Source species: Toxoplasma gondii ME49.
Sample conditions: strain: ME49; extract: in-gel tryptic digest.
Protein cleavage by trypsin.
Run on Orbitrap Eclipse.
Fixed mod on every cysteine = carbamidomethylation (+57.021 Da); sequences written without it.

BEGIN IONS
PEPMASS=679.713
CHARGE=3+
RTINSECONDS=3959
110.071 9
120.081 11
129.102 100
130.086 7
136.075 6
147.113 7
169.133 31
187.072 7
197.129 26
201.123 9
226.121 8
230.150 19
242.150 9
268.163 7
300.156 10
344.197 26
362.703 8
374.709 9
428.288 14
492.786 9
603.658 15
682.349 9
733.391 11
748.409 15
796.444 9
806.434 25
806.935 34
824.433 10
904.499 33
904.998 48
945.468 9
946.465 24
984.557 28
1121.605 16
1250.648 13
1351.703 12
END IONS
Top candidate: TKPVFITEHPQIMSPLAK (90%)
Elemental formula: C94H153N23O25S
Theoretical neutral mass: 2036.1129 Da
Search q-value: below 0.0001
Stretches of unproven order: T1-K2, P3-V4, F5-I6, P10-S14, P15-A17
Fragment annotation: y1 (147.113), y4 (428.288), y9 (984.557), y9²⁺ (492.786), y10 (1121.605), y11 (1250.648), y12 (1351.703), y14²⁺ (806.434), y16²⁺ (904.499), b2 (230.150), y1-H2O (129.102), y1-NH3 (130.086), y2-NH3 (201.123), internal-PVF (344.197), imm. H (110.071), imm. F (120.081), y14²⁺ isotope (806.935), y16²⁺ isotope (904.998)